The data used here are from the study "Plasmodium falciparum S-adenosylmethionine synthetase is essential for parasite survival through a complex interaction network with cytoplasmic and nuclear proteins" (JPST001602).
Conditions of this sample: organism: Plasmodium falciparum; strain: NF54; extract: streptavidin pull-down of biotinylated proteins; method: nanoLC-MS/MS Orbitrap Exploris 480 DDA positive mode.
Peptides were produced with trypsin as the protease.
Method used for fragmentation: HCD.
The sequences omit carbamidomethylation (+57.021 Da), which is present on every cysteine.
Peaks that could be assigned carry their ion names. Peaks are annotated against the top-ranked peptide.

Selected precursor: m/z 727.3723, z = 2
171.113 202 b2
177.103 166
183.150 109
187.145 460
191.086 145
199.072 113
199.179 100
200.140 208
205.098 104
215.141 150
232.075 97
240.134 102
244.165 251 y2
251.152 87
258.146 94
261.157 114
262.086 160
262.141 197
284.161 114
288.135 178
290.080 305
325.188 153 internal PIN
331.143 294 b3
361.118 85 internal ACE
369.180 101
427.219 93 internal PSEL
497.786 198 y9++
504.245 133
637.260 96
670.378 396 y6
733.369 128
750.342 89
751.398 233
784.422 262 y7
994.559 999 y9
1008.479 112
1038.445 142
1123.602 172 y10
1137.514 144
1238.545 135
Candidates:
#1 VACEPINPSELPK | 0.99
Modifications: only the fixed ones
Molecular formula: C63H104N16O21S
Explained intensity: 42%
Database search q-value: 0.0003
Observed mass: 1452.730 Da
Residues the ladder does not order: V1-A2, P5-I6, P8-L11, P12-K13